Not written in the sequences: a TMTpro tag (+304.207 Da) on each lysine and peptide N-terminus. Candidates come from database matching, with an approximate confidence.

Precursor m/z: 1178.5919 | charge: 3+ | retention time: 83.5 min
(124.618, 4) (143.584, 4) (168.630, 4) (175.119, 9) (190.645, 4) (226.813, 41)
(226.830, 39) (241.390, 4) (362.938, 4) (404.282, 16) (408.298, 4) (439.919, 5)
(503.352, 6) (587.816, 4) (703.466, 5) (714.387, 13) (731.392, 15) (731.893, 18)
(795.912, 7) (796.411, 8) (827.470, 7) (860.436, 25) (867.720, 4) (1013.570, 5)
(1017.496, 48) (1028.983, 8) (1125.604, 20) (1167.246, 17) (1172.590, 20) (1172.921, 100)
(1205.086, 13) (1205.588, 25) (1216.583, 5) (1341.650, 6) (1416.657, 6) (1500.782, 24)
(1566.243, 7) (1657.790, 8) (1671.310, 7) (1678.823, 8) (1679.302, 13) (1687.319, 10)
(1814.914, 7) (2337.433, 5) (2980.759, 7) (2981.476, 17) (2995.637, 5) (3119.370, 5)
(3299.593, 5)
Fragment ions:
175.119 → y1
714.387 → y7
827.470 → y8
1013.570 → y10
731.392 → y13^2
795.912 → y14^2
860.436 → y15^2
1017.496 → y18^2
1205.086 → y21^2
404.282 → b1
503.352 → b2
703.466 → b4
1125.604 → b8
1500.782 → b11
1814.914 → b14
1671.310 → b28-H2O^2
1172.590 → p-H2O^3
1172.921 → p-NH3^3
731.893 → y13^2+i
796.411 → y14^2+i
1205.588 → y21^2+i
Candidate peptides:
  VVSLPSTDIFDAQDEEYRESVLPSNVAAR, carrying a sodium ion in place of a proton (+21.982 Da) at an undetermined site (toss-up)

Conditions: The digest was prepared with trypsin. Source instrument: Orbitrap Fusion Lumos.